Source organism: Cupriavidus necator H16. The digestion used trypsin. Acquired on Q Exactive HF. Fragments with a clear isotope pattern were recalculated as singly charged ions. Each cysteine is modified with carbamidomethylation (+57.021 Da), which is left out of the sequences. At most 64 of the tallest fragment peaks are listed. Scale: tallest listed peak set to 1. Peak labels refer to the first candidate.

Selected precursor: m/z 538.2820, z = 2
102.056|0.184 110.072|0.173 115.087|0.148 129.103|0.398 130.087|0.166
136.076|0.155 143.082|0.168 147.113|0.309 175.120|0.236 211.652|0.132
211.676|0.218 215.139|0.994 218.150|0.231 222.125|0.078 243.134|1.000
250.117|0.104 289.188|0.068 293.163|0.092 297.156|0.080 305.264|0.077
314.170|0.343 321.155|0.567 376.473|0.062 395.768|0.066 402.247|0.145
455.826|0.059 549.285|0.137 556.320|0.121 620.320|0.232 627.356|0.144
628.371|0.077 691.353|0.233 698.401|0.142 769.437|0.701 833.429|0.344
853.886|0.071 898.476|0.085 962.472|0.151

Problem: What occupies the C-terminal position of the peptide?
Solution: Arginine, written R.

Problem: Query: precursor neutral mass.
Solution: 1074.549 Da, calculated as (m/z − 1.00728) × 2.

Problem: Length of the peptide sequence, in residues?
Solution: A total of 11 residues.

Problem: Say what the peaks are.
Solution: 175.120: y1 +R, 402.247: y4 +AGV, 549.285: y5 +M(+15.99), 620.320: y6 +A, 691.353: y7 +A, 833.429: y9 +AA, 962.472: y10 +E, 243.134: b2 +IE, 314.170: b3 +A, 556.320: y6-64, 627.356: y7-64, 769.437: y9-64, 898.476: y10-64, 215.139: a2, 115.087: internal-AA-28, 143.082: internal-AA, 102.056: imm E

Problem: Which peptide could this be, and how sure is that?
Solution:
* IEAAAAM(+15.99)AGVR (confidence 99%)

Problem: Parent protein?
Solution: Universal stress protein (H16_A1211, Q0KCB9), residues 73 to 83.

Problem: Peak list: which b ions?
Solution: b2 and b3.

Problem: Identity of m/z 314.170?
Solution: m/z 314.170 represents b3, namely the first 3 residues (IEA), charge 1+.